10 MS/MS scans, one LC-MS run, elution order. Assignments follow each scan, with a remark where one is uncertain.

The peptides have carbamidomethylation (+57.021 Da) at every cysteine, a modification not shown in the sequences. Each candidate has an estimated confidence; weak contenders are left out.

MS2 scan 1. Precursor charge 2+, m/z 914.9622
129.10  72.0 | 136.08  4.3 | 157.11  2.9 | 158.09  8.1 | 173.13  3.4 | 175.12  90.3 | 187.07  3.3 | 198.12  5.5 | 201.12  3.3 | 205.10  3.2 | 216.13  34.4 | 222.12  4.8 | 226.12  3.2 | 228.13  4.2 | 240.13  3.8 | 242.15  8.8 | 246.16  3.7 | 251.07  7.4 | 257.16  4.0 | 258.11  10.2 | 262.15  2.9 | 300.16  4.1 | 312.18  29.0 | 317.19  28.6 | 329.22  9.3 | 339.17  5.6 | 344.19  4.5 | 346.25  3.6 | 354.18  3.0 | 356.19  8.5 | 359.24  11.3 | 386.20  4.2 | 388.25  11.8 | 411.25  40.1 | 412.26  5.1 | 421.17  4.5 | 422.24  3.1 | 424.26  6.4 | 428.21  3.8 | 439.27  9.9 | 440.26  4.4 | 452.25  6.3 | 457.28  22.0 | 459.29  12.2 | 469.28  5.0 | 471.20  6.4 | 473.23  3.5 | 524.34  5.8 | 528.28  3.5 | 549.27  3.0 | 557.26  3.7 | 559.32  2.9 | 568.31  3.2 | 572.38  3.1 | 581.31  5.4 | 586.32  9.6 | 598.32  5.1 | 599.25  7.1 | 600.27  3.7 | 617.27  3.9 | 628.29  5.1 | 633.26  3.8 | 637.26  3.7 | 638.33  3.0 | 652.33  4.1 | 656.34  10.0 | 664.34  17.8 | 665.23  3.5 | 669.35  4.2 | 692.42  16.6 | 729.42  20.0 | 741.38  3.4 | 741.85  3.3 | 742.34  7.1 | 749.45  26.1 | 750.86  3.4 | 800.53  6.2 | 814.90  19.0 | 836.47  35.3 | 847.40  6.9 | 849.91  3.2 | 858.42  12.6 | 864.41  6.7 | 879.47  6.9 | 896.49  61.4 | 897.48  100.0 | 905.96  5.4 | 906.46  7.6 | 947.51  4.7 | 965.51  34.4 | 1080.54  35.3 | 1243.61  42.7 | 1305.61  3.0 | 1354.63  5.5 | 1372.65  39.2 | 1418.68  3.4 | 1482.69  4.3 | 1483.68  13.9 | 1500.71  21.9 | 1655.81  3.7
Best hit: ISKQEYDESGPAIVHR
Confidence: 0.99
Modified residues: none | Formula: C79H125N23O27 | Calculated mass: 1827.9115 Da | Share of listed intensity explained: 55% | Backbone bonds with an ion: 14 of 15 | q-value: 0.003 | Neutral mass: 1827.910 Da
Fragment ions: y1 at 175.12 | y2 at 312.18 | y3 at 411.25 | y4 at 524.34 | y6 at 692.42 | y7 at 749.45 | y8 at 836.47 | y9 at 965.51 | y10 at 1080.54 | y11 at 1243.61 | y12 at 1372.65 | y13 at 1500.71 | y13++ at 750.86 | y14++ at 814.90 | y15++ at 858.42 | b2 at 201.12 | b3 at 329.22 | b4 at 457.28 | b5 at 586.32 | b7 at 864.41 | b13 at 1418.68 | y1-H2O at 157.11 | y1-NH3 at 158.09 | y9-H2O at 947.51 | y12-H2O at 1354.63 | y13-H2O at 1482.69 | y13-NH3 at 1483.68 | y13-H2O++ at 741.85 | y13-NH3++ at 742.34 | y15-NH3++ at 849.91 | b4-H2O at 439.27 | b5-H2O at 568.31 | a2 at 173.13 | precursor-H2O++ at 905.96 | int. SK-H2O at 198.12 | int. SK at 216.13 | int. GPA at 226.12 | int. KQ at 257.16 | int. QE at 258.11 | int. SKQ at 344.19 | int. KQE at 386.20 | int. QEY at 421.17 | int. SKQE at 473.23 | int. KQEY at 549.27 | imm(Y) at 136.08 | precursor-H2O++ M+1 at 906.46

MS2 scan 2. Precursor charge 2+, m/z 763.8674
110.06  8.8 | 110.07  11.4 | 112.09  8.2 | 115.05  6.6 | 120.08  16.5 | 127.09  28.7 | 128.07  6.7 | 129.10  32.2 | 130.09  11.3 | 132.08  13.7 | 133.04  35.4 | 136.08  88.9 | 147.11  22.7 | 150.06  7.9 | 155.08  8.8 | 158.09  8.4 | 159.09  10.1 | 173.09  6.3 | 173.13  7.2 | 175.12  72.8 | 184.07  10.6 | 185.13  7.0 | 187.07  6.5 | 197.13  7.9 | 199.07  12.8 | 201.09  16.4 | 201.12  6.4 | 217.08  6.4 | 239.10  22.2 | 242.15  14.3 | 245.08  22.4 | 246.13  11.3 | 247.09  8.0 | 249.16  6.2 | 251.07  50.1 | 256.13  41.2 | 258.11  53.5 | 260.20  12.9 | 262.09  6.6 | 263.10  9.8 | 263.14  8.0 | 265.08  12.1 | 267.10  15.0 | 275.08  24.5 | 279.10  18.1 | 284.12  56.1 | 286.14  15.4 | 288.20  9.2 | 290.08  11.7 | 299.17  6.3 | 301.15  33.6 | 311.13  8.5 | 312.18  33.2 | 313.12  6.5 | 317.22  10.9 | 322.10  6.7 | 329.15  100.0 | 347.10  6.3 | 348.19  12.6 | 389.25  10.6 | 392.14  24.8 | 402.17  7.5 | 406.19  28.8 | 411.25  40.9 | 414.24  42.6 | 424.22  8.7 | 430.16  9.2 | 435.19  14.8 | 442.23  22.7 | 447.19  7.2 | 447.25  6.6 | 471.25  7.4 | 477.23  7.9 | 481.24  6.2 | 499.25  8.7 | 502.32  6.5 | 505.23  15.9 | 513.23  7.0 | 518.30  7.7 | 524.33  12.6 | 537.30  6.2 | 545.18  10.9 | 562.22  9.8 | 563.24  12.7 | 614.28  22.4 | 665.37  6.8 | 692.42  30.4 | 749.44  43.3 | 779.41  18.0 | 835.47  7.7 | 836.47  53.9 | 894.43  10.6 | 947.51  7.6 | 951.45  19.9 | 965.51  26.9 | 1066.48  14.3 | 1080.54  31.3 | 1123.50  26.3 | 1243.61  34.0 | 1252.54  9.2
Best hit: [Delta:H(2)C(2)]-QEYDESGPAIVHR
Confidence: 0.90
Modified residues: an acetaldehyde adduct on the N-terminus | Calculated mass: 1525.7161 Da | Share of listed intensity explained: 37% | Backbone bonds with an ion: 11 of 12 | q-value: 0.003 | Neutral mass: 1525.720 Da
Fragment ions: y1 at 175.12 | y2 at 312.18 | y3 at 411.25 | y4 at 524.33 | y6 at 692.42 | y7 at 749.44 | y8 at 836.47 | y9 at 965.51 | y10 at 1080.54 | y11 at 1243.61 | b1 at 155.08 | b2 at 284.12 | b3 at 447.19 | y1-NH3 at 158.09 | y9-H2O at 947.51 | b2-NH3 at 267.10 | b3-NH3 at 430.16 | b4-NH3 at 545.18 | a1 at 127.09 | a2 at 256.13 | imm(H) at 110.07 | imm(R-NH3) at 112.09 | imm(Y) at 136.08

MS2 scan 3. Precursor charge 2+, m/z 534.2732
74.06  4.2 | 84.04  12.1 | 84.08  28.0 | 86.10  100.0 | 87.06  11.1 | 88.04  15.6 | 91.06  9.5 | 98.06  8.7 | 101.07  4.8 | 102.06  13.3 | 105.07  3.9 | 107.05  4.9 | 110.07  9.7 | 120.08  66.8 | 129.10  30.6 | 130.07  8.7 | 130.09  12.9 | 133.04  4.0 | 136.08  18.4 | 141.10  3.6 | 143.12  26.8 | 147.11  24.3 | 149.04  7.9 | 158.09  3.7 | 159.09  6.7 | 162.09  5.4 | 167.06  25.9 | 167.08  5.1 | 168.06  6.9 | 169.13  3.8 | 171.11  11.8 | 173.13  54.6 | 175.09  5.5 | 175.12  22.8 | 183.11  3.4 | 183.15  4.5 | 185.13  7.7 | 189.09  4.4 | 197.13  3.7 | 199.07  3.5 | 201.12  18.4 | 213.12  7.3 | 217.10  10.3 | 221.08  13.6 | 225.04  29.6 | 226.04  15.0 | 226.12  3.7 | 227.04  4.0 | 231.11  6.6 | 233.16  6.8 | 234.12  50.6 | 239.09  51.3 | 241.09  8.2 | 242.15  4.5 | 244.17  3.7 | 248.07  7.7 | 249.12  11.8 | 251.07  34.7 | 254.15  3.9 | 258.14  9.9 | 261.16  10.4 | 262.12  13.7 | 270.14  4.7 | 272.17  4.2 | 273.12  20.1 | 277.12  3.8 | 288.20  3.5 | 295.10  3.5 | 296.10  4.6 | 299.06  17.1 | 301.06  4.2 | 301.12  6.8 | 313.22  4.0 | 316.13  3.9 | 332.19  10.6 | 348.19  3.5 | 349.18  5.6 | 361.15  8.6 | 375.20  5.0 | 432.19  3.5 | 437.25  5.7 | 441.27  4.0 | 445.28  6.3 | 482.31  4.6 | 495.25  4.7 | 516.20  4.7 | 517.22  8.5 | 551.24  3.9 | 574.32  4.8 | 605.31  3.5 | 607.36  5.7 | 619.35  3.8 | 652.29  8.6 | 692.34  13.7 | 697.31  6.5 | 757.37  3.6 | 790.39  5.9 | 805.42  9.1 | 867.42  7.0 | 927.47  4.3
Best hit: SIGLSN[Deamidated]FNSK
Confidence: 0.65
Neutral mass: 1066.532 Da
Fragment ions: y1 at 147.11 | y3 at 348.19 | y4 at 495.25 | y6 at 697.31 | y8 at 867.42 | b2 at 201.12 | b3 at 258.14 | y1-H2O at 129.10 | y1-NH3 at 130.09 | b2-H2O at 183.11 | a2 at 173.13 | imm(K-NH3) at 84.08 | imm(L/I) at 86.10 | imm(N) at 87.06 | imm(F) at 120.08

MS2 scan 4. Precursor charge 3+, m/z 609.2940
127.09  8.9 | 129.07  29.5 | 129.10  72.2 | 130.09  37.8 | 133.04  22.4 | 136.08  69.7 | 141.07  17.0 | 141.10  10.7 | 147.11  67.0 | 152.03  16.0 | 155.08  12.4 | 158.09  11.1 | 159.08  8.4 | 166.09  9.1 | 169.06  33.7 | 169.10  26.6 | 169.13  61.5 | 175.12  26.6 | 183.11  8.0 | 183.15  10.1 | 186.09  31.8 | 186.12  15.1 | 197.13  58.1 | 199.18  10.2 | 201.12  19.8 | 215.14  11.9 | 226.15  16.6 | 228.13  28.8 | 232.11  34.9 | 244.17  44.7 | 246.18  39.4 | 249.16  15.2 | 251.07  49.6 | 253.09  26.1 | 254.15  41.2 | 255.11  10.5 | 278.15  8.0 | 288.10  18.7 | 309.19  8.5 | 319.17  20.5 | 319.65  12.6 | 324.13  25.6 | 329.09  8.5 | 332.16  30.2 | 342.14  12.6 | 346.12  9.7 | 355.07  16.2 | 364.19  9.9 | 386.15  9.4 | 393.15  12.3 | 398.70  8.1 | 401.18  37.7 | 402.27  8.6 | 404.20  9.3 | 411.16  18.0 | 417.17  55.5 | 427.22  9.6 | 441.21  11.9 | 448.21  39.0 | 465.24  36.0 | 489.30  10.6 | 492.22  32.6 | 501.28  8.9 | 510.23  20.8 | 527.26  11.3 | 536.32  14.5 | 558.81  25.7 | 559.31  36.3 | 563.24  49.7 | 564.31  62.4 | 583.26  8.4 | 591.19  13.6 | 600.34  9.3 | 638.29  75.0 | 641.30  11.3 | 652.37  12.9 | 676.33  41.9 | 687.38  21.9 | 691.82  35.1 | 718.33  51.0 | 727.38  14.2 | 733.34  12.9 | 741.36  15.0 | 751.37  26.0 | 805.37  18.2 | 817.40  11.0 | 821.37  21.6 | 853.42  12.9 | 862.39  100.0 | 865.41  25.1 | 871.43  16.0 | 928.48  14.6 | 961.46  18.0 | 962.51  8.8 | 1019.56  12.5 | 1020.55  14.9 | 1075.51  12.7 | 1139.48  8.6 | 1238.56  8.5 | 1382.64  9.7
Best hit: unassigned
Neutral mass: 1824.860 Da

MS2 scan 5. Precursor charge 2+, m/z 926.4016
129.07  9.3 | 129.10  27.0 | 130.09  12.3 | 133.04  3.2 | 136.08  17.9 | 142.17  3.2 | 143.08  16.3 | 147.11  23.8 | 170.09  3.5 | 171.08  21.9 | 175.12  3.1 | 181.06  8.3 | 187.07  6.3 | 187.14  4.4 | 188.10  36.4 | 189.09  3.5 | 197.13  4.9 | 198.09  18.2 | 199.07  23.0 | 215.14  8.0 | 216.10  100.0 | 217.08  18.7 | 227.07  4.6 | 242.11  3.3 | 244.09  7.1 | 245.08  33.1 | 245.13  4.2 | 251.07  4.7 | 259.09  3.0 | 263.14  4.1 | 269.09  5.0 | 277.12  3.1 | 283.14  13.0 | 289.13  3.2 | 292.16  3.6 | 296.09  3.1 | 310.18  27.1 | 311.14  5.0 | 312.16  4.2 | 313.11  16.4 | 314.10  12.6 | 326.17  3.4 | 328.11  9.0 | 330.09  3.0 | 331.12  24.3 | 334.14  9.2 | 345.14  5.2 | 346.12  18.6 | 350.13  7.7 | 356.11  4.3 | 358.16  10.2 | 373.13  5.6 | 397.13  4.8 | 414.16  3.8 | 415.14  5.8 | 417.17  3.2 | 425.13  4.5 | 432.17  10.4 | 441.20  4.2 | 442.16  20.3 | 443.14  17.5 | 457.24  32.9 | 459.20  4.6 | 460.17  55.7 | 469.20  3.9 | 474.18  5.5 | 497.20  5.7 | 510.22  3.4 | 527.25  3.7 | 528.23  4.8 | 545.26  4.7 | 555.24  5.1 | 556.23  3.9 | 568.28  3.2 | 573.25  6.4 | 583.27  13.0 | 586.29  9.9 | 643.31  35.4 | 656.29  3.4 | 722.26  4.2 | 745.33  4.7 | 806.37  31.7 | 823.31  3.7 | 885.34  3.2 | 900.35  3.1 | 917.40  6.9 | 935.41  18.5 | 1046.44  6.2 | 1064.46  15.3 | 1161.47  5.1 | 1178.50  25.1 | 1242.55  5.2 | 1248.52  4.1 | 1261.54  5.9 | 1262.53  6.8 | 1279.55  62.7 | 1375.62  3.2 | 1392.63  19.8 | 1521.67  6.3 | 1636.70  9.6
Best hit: unidentified
Neutral mass: 1850.789 Da

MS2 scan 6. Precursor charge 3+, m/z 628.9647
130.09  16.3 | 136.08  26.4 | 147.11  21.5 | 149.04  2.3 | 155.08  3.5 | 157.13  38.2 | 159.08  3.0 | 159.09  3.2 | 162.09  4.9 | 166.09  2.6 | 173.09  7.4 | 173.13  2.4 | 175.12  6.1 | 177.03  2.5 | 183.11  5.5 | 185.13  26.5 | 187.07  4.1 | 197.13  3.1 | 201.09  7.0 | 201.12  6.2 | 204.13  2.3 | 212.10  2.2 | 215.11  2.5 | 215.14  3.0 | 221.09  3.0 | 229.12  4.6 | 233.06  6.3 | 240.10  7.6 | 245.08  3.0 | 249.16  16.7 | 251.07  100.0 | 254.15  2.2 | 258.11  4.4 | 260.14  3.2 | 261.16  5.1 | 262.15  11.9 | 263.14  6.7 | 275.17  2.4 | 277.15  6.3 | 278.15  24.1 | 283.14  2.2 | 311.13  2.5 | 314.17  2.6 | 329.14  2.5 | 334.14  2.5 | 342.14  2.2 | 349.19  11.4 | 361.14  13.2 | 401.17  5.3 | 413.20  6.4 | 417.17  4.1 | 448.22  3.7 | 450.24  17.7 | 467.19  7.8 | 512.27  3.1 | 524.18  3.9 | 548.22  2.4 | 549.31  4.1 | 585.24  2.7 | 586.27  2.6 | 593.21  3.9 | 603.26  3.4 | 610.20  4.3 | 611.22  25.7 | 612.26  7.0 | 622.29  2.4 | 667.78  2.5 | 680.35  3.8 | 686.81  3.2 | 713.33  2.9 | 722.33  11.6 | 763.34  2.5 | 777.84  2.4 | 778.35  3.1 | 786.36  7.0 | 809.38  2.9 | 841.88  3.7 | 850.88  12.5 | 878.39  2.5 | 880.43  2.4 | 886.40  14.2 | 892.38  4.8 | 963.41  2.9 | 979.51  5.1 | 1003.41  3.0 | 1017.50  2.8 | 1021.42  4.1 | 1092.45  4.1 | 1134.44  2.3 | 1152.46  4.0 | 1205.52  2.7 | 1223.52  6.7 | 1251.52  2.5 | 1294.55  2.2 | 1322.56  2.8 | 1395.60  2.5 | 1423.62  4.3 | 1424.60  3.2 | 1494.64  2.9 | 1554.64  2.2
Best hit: unknown
Neutral mass: 1883.872 Da

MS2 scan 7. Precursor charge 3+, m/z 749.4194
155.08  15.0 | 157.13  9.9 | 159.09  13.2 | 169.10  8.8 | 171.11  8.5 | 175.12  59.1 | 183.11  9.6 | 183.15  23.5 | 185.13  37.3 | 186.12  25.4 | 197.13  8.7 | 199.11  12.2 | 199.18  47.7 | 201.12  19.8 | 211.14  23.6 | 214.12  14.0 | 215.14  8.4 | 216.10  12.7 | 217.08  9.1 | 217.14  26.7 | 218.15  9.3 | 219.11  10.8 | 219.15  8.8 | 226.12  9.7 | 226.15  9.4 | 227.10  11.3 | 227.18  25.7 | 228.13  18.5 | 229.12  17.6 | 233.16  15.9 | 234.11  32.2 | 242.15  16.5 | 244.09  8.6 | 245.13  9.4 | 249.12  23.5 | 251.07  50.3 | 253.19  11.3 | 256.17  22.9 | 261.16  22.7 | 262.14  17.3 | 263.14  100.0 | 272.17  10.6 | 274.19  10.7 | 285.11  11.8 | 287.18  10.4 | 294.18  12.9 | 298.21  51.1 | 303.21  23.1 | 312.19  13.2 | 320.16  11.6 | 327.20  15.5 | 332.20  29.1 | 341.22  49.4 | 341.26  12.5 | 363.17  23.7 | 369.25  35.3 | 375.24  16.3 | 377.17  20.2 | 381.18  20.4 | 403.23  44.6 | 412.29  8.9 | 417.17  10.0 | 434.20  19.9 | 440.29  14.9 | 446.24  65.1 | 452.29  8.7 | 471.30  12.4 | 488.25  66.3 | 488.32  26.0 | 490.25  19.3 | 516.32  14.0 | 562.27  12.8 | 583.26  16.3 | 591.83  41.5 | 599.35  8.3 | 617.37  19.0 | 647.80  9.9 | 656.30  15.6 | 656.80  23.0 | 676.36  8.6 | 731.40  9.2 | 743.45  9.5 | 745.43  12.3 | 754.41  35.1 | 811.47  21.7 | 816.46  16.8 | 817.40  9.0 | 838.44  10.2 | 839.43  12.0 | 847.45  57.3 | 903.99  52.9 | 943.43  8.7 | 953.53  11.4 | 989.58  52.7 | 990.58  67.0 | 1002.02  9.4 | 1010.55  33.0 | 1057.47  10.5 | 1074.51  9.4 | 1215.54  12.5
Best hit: unidentified
Neutral mass: 2245.236 Da

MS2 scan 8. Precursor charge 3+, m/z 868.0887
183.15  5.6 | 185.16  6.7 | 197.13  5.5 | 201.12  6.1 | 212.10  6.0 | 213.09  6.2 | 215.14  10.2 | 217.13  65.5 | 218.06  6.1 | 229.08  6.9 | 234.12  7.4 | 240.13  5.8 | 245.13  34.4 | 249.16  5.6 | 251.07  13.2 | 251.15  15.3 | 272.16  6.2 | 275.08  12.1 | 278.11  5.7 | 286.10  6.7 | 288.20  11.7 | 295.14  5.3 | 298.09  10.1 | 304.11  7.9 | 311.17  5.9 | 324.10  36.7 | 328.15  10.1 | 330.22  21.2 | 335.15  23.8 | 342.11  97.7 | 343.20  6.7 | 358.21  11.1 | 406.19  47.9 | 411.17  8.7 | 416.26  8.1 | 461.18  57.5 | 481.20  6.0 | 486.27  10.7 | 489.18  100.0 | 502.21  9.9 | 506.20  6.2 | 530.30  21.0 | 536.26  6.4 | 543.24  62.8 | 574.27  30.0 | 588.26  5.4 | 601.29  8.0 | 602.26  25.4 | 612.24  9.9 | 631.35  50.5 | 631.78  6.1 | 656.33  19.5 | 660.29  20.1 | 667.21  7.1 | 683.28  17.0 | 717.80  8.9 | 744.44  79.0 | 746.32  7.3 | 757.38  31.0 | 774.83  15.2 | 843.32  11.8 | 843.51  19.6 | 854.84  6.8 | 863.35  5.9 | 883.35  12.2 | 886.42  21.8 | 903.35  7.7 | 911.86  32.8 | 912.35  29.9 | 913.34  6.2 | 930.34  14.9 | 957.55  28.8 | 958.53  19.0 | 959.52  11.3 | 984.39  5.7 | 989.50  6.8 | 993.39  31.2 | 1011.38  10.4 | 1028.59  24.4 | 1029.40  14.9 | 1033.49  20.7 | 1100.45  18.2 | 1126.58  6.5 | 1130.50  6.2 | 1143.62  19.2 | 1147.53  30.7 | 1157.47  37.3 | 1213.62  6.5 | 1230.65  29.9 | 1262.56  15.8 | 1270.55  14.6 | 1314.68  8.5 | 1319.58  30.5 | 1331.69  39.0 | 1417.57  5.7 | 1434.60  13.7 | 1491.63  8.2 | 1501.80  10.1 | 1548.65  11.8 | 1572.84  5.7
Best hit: LHDDMACSVAGITSDANVLTN[Deamidated]KLR
Confidence: 0.45
Not ruled out: LHDDMACSVAGITSDAN[Deamidated]VLTNKLR - 0.30
Neutral mass: 2601.244 Da
Fragment ions (first sequence): y2 at 288.20 | b2 at 251.15 | b4 at 481.20 | b5 at 612.24 | b6 at 683.28 | b7 at 843.32 | b8 at 930.34 | b9 at 1029.40 | b10 at 1100.45 | b11 at 1157.47 | b12 at 1270.55 | y12-H2O at 1314.68 | b9-H2O++ at 506.20

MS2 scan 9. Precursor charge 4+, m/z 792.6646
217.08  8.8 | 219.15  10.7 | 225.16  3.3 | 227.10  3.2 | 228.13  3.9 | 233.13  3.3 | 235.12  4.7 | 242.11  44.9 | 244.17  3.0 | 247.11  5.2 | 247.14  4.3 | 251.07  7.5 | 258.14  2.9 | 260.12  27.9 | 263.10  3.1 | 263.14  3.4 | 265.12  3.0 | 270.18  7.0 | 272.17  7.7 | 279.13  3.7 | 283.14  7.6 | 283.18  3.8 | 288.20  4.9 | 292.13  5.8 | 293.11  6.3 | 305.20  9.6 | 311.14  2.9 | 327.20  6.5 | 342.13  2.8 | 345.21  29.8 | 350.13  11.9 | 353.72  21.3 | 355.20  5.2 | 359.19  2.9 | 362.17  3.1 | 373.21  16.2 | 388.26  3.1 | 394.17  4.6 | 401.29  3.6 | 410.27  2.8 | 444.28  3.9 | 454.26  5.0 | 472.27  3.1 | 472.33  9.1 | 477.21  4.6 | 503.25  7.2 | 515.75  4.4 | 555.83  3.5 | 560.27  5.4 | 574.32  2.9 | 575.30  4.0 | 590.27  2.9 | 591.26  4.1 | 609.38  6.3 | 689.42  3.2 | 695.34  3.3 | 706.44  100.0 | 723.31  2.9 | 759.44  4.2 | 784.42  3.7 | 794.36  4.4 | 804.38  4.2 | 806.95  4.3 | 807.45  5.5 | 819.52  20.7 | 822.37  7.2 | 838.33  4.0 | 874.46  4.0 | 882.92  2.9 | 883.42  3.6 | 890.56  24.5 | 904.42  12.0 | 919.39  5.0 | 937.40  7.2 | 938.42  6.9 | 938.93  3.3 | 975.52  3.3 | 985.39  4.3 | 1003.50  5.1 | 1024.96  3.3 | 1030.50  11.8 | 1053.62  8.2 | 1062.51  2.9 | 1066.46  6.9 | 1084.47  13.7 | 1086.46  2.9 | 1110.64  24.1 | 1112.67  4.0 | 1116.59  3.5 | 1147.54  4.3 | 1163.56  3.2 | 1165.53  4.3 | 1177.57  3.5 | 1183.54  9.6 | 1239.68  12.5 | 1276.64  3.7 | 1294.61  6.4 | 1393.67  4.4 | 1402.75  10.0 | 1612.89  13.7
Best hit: TTGIVFDSGDGVS[Dehydrated]HTVPIYEGYALPHAILR
Confidence: 0.25
Not ruled out: TTGIVFDSGD[Dehydrated]GVSHTVPIYEGYALPHAILR - 0.25; TTGIVFDS[Dehydrated]GDGVSHTVPIYEGYALPHAILR - 0.15; TTGIVFD[Dehydrated]SGDGVSHTVPIYEGYALPHAILR - 0.15
Neutral mass: 3166.629 Da
Fragment ions (first sequence): y2 at 288.20 | y3 at 401.29 | y4 at 472.33 | y5 at 609.38 | y5++ at 305.20 | y6 at 706.44 | y6++ at 353.72 | y7 at 819.52 | y7++ at 410.27 | y8 at 890.56 | y9 at 1053.62 | y10 at 1110.64 | y10++ at 555.83 | y11 at 1239.68 | y12 at 1402.75 | y14 at 1612.89 | y14++ at 806.95 | b3 at 260.12 | b4 at 373.21 | b5 at 472.27 | y6-NH3++ at 345.21 | b3-H2O at 242.11 | b4-H2O at 355.20 | b5-H2O at 454.26 | a5 at 444.28 | int. VF-CO at 219.15 | int. PH at 235.12 | int. VF at 247.14 | int. FD at 263.10 | int. YE-CO at 265.12 | int. GIV at 270.18 | int. GYA at 292.13 | int. YE at 293.11 | int. FDS at 350.13 | int. VFD at 362.17 | int. PIYEG at 560.27 | y14++ M+1 at 807.45

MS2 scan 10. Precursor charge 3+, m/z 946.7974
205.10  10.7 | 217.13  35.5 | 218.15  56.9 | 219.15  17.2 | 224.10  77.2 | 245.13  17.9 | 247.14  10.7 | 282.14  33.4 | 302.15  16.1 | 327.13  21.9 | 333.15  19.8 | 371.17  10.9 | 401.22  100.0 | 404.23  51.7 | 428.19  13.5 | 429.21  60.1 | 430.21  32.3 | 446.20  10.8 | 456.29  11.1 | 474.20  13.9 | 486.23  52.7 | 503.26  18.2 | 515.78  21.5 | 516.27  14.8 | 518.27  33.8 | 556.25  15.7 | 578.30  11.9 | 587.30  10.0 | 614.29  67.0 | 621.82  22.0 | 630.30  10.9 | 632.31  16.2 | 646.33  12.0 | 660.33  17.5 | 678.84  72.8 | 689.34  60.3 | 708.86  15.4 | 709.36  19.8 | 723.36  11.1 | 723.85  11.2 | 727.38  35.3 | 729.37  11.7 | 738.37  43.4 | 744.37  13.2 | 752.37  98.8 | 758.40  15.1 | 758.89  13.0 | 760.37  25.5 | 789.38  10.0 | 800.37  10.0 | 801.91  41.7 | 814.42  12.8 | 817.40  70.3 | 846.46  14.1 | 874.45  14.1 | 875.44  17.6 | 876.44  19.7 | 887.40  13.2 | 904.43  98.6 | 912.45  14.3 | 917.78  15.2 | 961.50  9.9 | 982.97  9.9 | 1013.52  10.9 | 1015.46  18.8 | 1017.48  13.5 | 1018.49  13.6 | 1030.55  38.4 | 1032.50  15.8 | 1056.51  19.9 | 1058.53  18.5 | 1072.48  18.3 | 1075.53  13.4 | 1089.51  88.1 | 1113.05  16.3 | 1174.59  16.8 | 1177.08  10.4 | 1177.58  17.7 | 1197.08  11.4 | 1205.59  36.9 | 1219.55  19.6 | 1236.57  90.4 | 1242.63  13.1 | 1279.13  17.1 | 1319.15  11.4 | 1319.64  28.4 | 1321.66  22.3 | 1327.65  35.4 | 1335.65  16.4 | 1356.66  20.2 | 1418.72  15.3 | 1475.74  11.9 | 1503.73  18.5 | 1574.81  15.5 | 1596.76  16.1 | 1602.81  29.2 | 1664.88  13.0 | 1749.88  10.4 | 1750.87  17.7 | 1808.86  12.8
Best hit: [Delta:H(2)C(2)]-ASPFGQIFRPDNFVFGQSGAGNNWAK
Confidence: 0.85
Modified residues: an acetaldehyde adduct on the N-terminus | Calculated mass: 2837.3674 Da | Share of listed intensity explained: 74% | Backbone bonds with an ion: 21 of 25 | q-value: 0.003 | Neutral mass: 2837.370 Da
Fragment ions: y2 at 218.15 | y3 at 404.23 | y4 at 518.27 | y5 at 632.31 | y6 at 689.34 | y7 at 760.37 | y8 at 817.40 | y9 at 904.43 | y11 at 1089.51 | y12 at 1236.57 | y13 at 1335.65 | y15 at 1596.76 | y18++ at 982.97 | y19++ at 1056.51 | y20++ at 1113.05 | y21++ at 1177.08 | y22++ at 1205.59 | y23++ at 1279.13 | y24++ at 1327.65 | b3 at 282.14 | b4 at 429.21 | b5 at 486.23 | b6 at 614.29 | b7 at 727.38 | b8 at 874.45 | b9 at 1030.55 | b9++ at 515.78 | b11 at 1242.63 | b11++ at 621.82 | b12 at 1356.66 | b12++ at 678.84 | b13 at 1503.73 | b13++ at 752.37 | b14 at 1602.81 | b14++ at 801.91 | b15 at 1749.88 | b15++ at 875.44 | b20++ at 1075.53 | y8-NH3 at 800.37 | y9-NH3 at 887.40 | y10-NH3 at 1015.46 | y11-NH3 at 1072.48 | y12-NH3 at 1219.55 | y22-NH3++ at 1197.08 | b9-NH3 at 1013.52 | a4 at 401.22 | a13 at 1475.74 | a14 at 1574.81 | int. FG at 205.10 | int. PF-CO at 217.13 | int. FV-CO at 219.15 | int. PF at 245.13 | int. FV at 247.14 | int. PFG at 302.15 | int. PDN at 327.13 | int. FGQ at 333.15 | int. PFGQ at 430.21 | int. PDNF at 474.20 | y21++ M+1 at 1177.58 | b15 M+1 at 1750.87

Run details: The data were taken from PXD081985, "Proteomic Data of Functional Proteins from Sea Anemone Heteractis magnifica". Proteins of the sea anemone Heteractis magnifica tentacle and column were profiled by integrating transcriptome and shotgun proteomics to catalogue venom and functional protein families. This deposit holds tissue proteome runs; the tissues were compared descriptively. Sample conditions: organism: Heteractis magnifica; material: tentacle tissue. Digestion: trypsin. The peptide ions were fragmented by HCD; the mass spectrometer was Q Exactive.